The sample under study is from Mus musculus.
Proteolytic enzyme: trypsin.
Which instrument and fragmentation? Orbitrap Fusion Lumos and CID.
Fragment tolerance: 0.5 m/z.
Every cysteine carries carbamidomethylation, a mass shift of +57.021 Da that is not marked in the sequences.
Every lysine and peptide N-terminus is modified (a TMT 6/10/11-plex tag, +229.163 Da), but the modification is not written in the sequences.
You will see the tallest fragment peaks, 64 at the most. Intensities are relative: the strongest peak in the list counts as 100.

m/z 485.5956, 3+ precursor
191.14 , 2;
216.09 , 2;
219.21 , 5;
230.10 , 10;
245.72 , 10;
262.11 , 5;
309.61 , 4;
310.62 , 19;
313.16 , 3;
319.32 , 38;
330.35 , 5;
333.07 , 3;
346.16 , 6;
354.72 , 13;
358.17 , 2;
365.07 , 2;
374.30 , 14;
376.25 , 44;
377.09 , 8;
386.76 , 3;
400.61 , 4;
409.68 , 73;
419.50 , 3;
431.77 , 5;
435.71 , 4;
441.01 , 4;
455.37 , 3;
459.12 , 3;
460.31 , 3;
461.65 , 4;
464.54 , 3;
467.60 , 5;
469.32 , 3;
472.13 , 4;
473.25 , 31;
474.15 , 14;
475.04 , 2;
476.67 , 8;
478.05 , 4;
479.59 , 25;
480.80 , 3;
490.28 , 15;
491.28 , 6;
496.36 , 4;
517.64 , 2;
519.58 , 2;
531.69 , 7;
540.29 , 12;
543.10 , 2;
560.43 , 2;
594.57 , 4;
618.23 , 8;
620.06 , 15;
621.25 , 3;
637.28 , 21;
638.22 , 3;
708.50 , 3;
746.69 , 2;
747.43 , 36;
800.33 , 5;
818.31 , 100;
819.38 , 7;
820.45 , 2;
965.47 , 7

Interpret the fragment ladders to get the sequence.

Given a precursor m/z of 485.5956 and a charge of 3+, the neutral mass equals 1453.765 Da.

y ladder, read from the C-terminal end, beginning with water plus a proton (19.018):
y1 376.25: +357.23 = K(+229.16)
y2 490.28: +114.03 = N
y3 637.28: +147.00 = F
y4 708.50: +71.22 = A
Last y -> MH+ (whole peptide): 746.27 = possibly C(+57.02) + K(+229.16), after taking off the terminal +229.16

The b ions, taken from the N-terminus, build up from a proton (1.007):
b1 358.17: +357.16 = Q with the terminal +229.16
b3 618.23: +260.06 = possibly E + M, or F + L/I, or L/I + M(+15.99), or P + Y
b4 747.43: +129.20 = E
b5 818.31: +70.88 = A
b6 965.47: +147.16 = F
Between the last b ion and the whole peptide (MH+ - H2O): 471.29 = possibly K(+229.16) + N

That gives Q<gap 260.06>EAFNK; these steps do not settle the rest.

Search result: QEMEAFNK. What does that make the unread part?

260.06 = EM (calculated 260.083)
Peptide mass: 1453.764 Da (calculated).

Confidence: 99%
Fragment matches: 245.72 = y2 2+, 319.32 = y3 2+, 354.72 = y4 2+, 358.17 = b1, 374.30 = b4 2+, 376.25 = y1, 377.09 = y1 13C, 409.68 = b5 2+, 469.32 = b2-H2O, 473.25 = y2-NH3, 479.59 = parent-H2O 3+, 490.28 = y2, 491.28 = y2 13C, 540.29 = b7 2+ or y7-H2O 2+, 618.23 = b3, 637.28 = y3, 638.22 = y3 13C, 708.50 = y4, 747.43 = b4, 800.33 = b5-H2O, 818.31 = b5, 965.47 = b6